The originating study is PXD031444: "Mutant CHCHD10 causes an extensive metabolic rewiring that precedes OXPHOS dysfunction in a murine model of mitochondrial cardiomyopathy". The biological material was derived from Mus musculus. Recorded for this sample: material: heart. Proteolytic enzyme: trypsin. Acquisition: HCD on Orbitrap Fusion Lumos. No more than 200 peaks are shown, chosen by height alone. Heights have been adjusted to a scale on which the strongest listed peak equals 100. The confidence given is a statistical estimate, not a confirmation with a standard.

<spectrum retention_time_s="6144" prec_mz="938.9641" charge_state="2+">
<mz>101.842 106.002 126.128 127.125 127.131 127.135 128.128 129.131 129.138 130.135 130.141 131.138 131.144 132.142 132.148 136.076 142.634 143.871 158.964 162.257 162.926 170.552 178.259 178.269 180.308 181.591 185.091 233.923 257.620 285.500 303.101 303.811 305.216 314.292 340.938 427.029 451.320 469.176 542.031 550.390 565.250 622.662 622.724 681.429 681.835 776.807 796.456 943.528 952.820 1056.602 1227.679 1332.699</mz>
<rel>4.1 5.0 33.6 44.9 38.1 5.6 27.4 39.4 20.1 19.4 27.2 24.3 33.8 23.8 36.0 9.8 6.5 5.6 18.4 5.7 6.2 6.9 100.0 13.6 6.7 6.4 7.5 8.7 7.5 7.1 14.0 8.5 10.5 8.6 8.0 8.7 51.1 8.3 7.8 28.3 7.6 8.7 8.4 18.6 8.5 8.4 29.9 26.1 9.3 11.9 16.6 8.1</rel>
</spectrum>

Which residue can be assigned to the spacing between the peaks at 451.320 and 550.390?
The gap amounts to 99.070; the matching residue is valine (V) at residue mass 99.068.

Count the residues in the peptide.
14 residues in total.

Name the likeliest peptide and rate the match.
(ac)-MEPSYGGGLFDMVK(tmtpro)
Estimated probability: 99%

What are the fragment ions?
126.13: reporter ion, 127.13: reporter ion, 127.13: reporter ion, 127.14: reporter ion, 128.13: reporter ion, 129.13: reporter ion, 129.14: reporter ion, 130.14: reporter ion, 130.14: reporter ion, 131.14: reporter ion, 131.14: reporter ion, 132.14: reporter ion, 132.15: reporter ion, 136.08: imm. Y, 303.10: b2+, 305.22: whole tag, 451.32: y1+, 469.18: b4-H2O+, 550.39: y2+, 681.43: y3+, 796.46: y4+, 943.53: y5+, 1056.60: y6+, 1227.68: y9+

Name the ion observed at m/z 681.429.
The ion observed at m/z 681.429 is y3+. It represents the last 3 residues (MVK), charge 1+.

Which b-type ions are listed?
b2.

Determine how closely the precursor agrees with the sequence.
With a calculated m/z of 938.9609, the error comes to +3.5 ppm.